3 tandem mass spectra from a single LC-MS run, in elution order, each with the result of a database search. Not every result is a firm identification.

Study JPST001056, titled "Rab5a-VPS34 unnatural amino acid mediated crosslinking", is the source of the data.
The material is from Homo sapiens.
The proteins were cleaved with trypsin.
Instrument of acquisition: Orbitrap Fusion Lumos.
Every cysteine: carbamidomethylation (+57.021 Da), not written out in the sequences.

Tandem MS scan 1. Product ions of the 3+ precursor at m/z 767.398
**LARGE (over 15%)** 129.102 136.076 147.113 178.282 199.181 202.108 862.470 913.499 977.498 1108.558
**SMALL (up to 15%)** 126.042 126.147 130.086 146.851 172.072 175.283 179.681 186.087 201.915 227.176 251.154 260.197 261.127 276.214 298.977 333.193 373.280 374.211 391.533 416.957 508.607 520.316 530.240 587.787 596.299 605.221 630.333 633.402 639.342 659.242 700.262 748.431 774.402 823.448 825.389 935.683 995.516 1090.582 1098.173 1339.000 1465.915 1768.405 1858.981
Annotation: -
Best hit: no reliable match
Observed mass: 2299.172 Da

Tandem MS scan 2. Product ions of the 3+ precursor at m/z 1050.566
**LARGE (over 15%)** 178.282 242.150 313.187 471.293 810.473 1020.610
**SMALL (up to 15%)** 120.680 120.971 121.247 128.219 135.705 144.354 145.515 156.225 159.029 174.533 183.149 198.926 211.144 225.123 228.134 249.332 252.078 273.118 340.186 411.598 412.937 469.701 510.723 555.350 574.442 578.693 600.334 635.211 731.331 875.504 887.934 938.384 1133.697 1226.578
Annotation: -
Best hit: unidentified
Observed mass: 3148.676 Da

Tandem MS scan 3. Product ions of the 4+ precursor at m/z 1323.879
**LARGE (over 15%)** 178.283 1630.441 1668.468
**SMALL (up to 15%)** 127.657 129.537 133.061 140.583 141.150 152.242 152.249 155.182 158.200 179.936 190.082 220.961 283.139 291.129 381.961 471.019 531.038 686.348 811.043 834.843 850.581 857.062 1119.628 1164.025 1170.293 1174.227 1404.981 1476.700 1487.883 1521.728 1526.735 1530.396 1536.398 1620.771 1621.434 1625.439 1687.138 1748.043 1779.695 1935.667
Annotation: -
Best hit: no confident match
Observed mass: 5291.487 Da